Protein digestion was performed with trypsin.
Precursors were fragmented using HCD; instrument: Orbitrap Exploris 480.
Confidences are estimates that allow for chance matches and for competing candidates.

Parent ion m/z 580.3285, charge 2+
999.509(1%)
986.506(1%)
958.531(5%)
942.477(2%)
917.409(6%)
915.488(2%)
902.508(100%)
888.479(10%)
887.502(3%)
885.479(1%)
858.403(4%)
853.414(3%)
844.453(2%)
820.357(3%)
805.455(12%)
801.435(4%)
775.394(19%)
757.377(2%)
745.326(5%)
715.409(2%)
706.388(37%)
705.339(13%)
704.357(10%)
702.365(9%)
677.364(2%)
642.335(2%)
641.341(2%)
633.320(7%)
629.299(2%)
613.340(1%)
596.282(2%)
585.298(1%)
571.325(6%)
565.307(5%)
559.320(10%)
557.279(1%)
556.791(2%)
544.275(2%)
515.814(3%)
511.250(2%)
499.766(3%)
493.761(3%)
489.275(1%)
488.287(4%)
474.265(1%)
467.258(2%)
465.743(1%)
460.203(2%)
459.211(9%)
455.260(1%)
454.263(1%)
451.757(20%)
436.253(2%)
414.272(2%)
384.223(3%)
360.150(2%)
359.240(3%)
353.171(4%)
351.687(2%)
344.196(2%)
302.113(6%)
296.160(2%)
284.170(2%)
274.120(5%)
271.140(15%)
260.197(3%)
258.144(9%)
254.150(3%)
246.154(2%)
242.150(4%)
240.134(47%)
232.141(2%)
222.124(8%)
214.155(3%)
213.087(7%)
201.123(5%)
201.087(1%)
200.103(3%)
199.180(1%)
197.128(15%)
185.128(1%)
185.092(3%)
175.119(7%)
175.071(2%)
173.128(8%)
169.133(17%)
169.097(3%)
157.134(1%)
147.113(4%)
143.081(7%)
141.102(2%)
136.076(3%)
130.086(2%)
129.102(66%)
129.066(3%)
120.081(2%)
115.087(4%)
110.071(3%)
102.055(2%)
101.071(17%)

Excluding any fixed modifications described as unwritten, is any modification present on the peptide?
Nope.

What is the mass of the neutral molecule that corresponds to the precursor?
The value is 1158.642 Da, the product of (m/z − 1.00728) and 2.

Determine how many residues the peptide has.
10 residues.

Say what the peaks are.
y8+ = 902.508, b2-H2O+ = 240.134, y6+ = 706.388, y8++ = 451.757, y7+ = 805.455, y5+ = 559.320, b2+ = 258.144, y1+ = 175.119, precursor-H2O++ = 571.325, y4+ = 488.287, y3+ = 359.240, y2+ = 246.154, a1+ = 102.055, b4-H2O+ = 436.253, immonium F = 120.081, int(PVF) = 344.196, int(PVFAE) = 544.275, b4+ = 454.263, y8-NH3+ = 885.479

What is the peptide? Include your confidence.
EKPVFAEIAR (almost certain, 99%)

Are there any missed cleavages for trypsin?
Zero.

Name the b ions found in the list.
b2 and b4.

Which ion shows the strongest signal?
m/z 902.508 is assigned as y8+, that is, the last 8 residues (PVFAEIAR), charge 1+.